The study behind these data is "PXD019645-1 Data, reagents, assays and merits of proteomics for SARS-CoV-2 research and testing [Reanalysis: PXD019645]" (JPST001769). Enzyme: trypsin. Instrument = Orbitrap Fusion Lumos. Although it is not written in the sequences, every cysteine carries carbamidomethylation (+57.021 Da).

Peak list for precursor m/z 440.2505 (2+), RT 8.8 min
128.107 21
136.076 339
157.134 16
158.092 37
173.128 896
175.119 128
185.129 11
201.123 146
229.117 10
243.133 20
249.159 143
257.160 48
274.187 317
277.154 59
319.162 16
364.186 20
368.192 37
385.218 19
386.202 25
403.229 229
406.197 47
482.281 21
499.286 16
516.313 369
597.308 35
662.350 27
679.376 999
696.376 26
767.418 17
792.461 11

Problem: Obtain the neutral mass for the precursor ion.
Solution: 878.486 Da, the result of (m/z minus 1.00728) times 2.

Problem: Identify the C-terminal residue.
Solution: Arginine, written R.

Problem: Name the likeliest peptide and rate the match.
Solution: SLYIEVR (almost certain, 99%)

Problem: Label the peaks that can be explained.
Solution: 679.376 = y5; 173.128 = a2; 516.313 = y4; 136.076 = imm(Y); 274.187 = y2; 403.229 = y3; 201.123 = b2; 249.159 = internal-LY-CO; 175.119 = y1; 277.154 = internal-LY; 257.160 = y2-NH3; 406.197 = internal-YIE; 158.092 = y1-NH3; 662.350 = y5-NH3; 386.202 = y3-NH3; 364.186 = b3; 243.133 = internal-IE; 385.218 = y3-H2O; 499.286 = y4-NH3; 792.461 = y6; 229.117 = internal-EV

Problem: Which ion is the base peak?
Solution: The signal at m/z 679.376 is annotated y5: the last 5 residues (YIEVR), charge 1+.

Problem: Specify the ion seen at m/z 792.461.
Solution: The signal at m/z 792.461 is annotated y6: the last 6 residues (LYIEVR), charge 1+.